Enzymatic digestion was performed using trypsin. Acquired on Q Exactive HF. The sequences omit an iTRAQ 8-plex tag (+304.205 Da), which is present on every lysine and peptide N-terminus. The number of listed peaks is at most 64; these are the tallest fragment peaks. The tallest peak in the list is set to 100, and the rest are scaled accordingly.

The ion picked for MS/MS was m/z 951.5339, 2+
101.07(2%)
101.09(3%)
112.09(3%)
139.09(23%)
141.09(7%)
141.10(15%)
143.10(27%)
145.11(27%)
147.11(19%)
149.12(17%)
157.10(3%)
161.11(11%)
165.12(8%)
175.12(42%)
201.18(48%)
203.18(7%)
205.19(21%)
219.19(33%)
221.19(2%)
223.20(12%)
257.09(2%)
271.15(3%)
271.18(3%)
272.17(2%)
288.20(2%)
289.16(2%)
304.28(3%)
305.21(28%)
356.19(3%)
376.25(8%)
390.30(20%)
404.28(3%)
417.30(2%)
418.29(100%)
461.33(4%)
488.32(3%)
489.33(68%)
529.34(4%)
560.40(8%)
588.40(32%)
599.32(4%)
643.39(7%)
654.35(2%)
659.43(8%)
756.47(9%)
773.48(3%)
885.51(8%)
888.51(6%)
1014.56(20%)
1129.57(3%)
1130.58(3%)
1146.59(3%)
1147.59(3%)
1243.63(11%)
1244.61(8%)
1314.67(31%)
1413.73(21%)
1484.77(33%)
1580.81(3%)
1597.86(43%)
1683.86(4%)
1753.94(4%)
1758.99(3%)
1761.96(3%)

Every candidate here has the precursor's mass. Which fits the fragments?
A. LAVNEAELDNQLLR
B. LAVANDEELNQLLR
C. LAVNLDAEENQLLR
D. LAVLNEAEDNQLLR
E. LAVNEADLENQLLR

B, namely LAVANDEELNQLLR. For the b and y ions, the match counts are 10 for A, 19 for B, 10 for C, 10 for D and 11 for E.

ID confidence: firm
Identified fragments: 101.07 imm Q, 112.09 imm R-NH3, 175.12 y1, 271.18 y2-NH3, 288.20 y2, 305.21 whole tag, 356.19 int. LNQ, 390.30 a1, 418.29 b1, 461.33 a2, 489.33 b2, 529.34 y4, 560.40 a3, 588.40 b3, 643.39 y5, 659.43 b4, 756.47 y6, 773.48 b5, 885.51 y7, 888.51 b6, 1014.56 y8, 1129.57 y9, 1130.58 y9 isotope, 1146.59 b8, 1147.59 b8 isotope, 1243.63 y10, 1314.67 y11, 1413.73 y12, 1484.77 y13, 1597.86 b12-NH3